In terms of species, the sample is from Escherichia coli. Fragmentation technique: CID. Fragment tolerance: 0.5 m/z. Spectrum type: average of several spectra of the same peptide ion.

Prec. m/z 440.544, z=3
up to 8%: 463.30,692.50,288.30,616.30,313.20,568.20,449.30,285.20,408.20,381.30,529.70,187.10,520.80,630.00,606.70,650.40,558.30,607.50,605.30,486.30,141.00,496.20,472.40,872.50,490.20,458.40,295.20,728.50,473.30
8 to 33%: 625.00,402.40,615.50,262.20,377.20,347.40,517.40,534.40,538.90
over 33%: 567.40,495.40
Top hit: ADGSLDRDLDSR
ID confidence: near certain
Other possibilities: none
Elemental formula: C51H86N18O23 | Monoisotopic mass: 1318.6113 Da | Matched intensity: 57% | Protein's organism: Escherichia coli
Annotation:
| m/z | ion |
|---|---|
| 262.20 | y2 |
| 377.20 | y3 |
| 490.20 | y4 |
| 605.30 | y5 |
| 381.30 | y6²⁺ |
| 495.40 | y8²⁺ |
| 538.90 | y9²⁺ |
| 567.40 | y10²⁺ |
| 625.00 | y11²⁺ |
| 187.10 | b2 |
| 313.20 | b4-H2O |